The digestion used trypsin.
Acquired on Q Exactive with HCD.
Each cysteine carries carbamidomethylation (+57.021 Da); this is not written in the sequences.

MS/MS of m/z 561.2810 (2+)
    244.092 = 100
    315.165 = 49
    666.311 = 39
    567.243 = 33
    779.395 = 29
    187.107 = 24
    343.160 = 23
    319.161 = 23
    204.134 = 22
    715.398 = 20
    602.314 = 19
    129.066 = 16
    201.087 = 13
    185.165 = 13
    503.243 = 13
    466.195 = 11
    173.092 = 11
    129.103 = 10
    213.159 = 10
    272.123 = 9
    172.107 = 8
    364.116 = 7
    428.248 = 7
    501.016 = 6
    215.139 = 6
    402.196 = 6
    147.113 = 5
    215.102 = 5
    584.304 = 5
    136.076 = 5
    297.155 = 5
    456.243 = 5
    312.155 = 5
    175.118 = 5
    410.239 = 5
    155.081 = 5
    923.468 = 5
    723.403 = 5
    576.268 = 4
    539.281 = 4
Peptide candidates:
- AGDVIVTM(ox)N(deam)GK (0.99)
PTMs: oxidation on M8 and deamidation on N9 | Mass error: +3.6 ppm | Matched intensity: 84%
What each peak is:
ion	m/z
b3	244.092
a4	315.165
y6	666.311
y5	567.243
y7	779.395
y2-17	187.107
b4	343.160
y3	319.161
y2	204.134
y7-64	715.398
y6-64	602.314
b2	129.066
int. VI-28	185.165
y5-64	503.243
y4	466.195
y1-18	129.103
int. VI	213.159
int. GDV	272.123
int. TM(ox)N(deam)	364.116
a5	428.248
y4-64	402.196
y1	147.113
int. DV	215.102
b5	456.243